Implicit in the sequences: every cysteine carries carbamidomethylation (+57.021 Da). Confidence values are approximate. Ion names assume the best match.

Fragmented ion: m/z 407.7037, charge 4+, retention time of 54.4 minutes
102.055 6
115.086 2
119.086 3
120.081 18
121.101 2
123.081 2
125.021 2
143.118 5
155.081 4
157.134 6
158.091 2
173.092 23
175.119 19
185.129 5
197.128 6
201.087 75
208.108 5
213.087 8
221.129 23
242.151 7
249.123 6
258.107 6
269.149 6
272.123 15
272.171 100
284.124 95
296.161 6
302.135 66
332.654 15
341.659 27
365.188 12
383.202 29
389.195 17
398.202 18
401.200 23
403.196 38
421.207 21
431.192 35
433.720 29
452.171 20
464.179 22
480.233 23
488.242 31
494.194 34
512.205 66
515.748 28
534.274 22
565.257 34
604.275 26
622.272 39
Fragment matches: {"E immonium": 102.06, "F immonium": 120.08, "internal-LA-CO": 157.13, "y1-NH3": 158.09, "a2": 173.09, "y1": 175.12, "internal-LA": 185.13, "b2": 201.09, "y3++": 213.09, "internal-TF-CO": 221.13, "internal-ALG": 242.15, "internal-TF": 249.12, "internal-AEA": 272.12, "y2": 272.17, "b3-H2O": 284.12, "b3": 302.14, "y6-H2O++": 332.65, "y6++": 341.66, "y7-H2O++": 389.20, "y7++": 398.20, "precursor-H2O++++": 403.20, "b4-H2O": 431.19, "y8++": 433.72, "y4-H2O": 494.19, "y4": 512.21}
Hits:
1. AETFLAEALGLSEPR, carrying an aluminium ion in place of three protons (+23.958 Da) at an undetermined site | 0.90
From protein: Malate dehydrogenase (PPAR00522_LOCUS4260, A0A6U0UL10)
Neutral mass: 1626.786 Da

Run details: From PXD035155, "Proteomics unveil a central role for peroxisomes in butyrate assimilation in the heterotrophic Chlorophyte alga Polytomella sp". The biological material was derived from Polytomella sp. SAG 198.80. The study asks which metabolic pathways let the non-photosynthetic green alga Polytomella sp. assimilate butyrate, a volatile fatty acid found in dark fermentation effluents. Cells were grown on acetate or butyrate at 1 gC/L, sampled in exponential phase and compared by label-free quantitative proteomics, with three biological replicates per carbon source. Conditions of this sample: strain: SAG 198.80; material: cells; medium: HBP medium with butyrate (1 gC/L); time: exponential growth phase. enzyme=trypsin. The experiment used Q Exactive HF as its mass spectrometer.